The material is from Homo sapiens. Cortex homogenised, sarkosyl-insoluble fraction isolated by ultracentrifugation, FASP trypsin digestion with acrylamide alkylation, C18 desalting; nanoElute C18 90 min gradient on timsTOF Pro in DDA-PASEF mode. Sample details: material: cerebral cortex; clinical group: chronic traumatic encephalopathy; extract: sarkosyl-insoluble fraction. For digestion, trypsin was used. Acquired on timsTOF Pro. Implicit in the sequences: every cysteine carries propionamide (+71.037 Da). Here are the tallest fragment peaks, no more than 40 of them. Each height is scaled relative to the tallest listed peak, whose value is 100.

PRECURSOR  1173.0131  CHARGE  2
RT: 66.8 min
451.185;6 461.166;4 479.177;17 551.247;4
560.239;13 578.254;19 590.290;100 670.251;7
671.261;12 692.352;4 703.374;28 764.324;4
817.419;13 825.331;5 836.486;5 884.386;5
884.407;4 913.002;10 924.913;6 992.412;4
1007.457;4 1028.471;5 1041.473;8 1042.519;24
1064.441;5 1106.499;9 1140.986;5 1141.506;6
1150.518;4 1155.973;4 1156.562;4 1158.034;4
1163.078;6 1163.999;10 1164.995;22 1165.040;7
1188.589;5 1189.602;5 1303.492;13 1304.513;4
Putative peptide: EDSFVWYM[Oxidation]DNPQNLPSGSSR
Assignment confidence: 0.90
PTMs: oxidation on M8 | Share of listed intensity explained: 64% | Bonds covered: 9 of 19 | Precursor neutral mass: 2344.012 Da | Order not fixed by the main ion series: E1-S3, Y7-D9, P11-Q12, P15-R20
Ions assigned: 590.290: y6, 703.374: y7, 817.419: y8, 1042.519: y10, 1156.562: y11, 884.386: y15++, 1007.457: y17++, 479.177: b4, 578.254: b5, 764.324: b6, 1303.492: b10, 924.913: y16-H2O++, 461.166: b4-H2O, 560.239: b5-H2O, 451.185: a4, 1163.999: precursor-H2O++